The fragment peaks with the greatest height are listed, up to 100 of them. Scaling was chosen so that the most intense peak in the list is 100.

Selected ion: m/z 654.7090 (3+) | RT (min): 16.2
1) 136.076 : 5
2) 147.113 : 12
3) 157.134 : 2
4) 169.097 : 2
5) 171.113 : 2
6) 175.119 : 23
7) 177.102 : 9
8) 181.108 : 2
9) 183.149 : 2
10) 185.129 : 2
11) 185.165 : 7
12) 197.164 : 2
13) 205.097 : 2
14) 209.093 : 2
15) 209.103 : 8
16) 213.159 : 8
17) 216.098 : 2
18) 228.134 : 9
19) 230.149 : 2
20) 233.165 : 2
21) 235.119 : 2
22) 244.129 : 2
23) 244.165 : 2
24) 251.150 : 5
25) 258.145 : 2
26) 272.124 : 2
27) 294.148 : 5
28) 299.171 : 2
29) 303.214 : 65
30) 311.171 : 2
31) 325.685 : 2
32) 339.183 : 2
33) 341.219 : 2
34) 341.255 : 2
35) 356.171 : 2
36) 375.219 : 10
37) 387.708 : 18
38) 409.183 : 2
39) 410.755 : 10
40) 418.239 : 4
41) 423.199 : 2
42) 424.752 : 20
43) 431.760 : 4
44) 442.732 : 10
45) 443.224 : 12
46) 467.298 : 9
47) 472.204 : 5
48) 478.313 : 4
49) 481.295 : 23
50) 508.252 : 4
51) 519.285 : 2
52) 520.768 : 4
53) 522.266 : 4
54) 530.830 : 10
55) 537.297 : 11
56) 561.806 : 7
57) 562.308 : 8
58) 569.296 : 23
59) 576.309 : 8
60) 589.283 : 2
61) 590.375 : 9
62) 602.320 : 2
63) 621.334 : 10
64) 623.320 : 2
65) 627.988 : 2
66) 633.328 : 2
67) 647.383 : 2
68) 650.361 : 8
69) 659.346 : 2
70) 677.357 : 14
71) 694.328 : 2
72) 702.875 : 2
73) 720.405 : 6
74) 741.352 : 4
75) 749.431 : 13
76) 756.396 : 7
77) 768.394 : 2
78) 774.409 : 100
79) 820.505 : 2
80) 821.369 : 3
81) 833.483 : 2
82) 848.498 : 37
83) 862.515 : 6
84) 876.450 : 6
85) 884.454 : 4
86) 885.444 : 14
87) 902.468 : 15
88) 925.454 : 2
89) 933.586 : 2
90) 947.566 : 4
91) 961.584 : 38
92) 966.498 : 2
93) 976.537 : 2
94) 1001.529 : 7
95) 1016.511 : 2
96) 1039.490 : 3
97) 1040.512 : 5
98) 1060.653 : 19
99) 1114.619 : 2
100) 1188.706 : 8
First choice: KVIHGDVVLVQPTGTDKR
Match confidence: 99%
Runners-up: none found
Mods: none | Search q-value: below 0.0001 | Protein: Ribonuclease R (rnr, B6EMP8) | Residues: 124-141 | Protein's organism: Aliivibrio salmonicida | Precursor neutral mass: 1961.105 Da | Order not fixed by the main ion series: K1-I3, G5-D6
What each peak is: y1 (175.119), y2 (303.214), y3 (418.239), y4 (519.285), y5 (576.309), y6 (677.357), y6 2+ (339.183), y7 (774.409), y7 2+ (387.708), y8 (902.468), y9 (1001.529), y10 (1114.619), b3 (341.255), b4 (478.313), b6 (650.361), b6 2+ (325.685), b7 (749.431), b7 2+ (375.219), b8 (848.498), b8 2+ (424.752), b9 (961.584), b9 2+ (481.295), b10 (1060.653), b10 2+ (530.830), b11 (1188.706), y6-H2O (659.346), y7-H2O (756.396), y8-H2O (884.454), y8-NH3 (885.444), y8-H2O 2+ (442.732), y8-NH3 2+ (443.224), a8 (820.505), a9 (933.586), int(VI-CO) (185.165), int(VI) (213.159), int(VQ) (228.134), int(DK) (244.129), int(IH) (251.150), int(GDV) (272.124), int(LVQ) (341.219), int(HGDV) (409.183), int(IHGD) (423.199), int(PTGTD) (472.204)

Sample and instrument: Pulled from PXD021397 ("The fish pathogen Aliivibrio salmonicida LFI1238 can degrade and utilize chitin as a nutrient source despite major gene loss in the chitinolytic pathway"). Sample species: Aliivibrio salmonicida LFI1238. Recorded for this sample: strain: LFI1238; medium: minimal medium with 1% beta-chitin as sole carbon source; time: mid-exponential phase. Peptides were produced with trypsin as the protease. Precursors were fragmented using HCD; instrument: Q Exactive.